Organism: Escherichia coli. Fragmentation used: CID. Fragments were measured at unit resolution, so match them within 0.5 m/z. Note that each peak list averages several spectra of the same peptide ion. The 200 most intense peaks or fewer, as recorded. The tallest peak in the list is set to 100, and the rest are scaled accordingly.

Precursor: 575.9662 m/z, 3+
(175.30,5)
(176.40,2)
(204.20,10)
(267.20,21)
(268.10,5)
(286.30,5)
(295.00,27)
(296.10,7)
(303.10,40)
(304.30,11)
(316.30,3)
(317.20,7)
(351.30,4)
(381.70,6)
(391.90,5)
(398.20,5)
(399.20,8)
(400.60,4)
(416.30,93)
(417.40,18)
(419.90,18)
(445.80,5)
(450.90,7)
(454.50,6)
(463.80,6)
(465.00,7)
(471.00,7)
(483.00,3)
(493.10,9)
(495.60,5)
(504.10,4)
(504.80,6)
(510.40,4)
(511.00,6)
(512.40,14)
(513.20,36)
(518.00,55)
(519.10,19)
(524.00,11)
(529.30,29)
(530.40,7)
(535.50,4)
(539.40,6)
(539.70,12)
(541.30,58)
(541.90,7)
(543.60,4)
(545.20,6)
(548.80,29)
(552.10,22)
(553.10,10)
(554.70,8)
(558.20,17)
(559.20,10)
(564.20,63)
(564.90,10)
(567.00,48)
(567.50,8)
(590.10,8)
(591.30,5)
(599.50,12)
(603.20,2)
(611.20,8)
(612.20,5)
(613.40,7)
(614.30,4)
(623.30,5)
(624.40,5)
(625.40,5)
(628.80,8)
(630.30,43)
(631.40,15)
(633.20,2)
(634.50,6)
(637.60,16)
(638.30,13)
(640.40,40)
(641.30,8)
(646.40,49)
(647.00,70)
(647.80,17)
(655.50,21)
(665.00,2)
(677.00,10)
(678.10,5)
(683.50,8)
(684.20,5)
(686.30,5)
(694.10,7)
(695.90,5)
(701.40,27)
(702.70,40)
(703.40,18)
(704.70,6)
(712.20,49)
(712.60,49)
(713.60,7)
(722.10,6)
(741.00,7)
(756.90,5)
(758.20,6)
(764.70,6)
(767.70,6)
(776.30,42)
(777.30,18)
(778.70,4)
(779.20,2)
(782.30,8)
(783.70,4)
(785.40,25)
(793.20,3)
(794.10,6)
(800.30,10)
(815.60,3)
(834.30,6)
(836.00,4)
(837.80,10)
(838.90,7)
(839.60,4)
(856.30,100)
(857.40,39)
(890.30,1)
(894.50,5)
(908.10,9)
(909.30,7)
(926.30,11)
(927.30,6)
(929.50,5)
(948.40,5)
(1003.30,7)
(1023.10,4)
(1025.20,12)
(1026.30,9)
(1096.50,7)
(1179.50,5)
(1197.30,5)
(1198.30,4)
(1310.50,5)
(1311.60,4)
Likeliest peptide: GVM(+15.99)FTGSTEVATLLQR
How sure: secure
Molecular formula: C74H124N20O25S
Theoretical neutral mass: 1724.8767 Da
Cleavages seen: 11 of 15
Protein match: Bifunctional protein PutA (putA, P09546)
Stretches of unproven order: G1-V2, M3-F4, G6-T8
Assigned peaks:
* 303.10 = y2
* 398.20 = y3-H2O
* 416.30 = y3
* 417.40 = y3 13C
* 513.20 = b10^2+
* 529.30 = y4
* 530.40 = y4 13C
* 539.70 = b11-H2O^2+
* 548.80 = b11^2+
* 552.10 = b5
* 553.10 = b5 13C
* 599.50 = b12^2+
* 630.30 = y5
* 631.40 = y5 13C
* 638.30 = y12^2+
* 647.00 = b13-H2O^2+
* 701.40 = y6
* 712.60 = b14^2+
* 776.30 = b15^2+
* 785.40 = y14^2+
* 800.30 = y7
* 926.30 = b9
* 927.30 = b9 13C
* 929.50 = y8
* 1096.50 = b11
* 1179.50 = b12-H2O
* 1310.50 = b13
* 1311.60 = b13 13C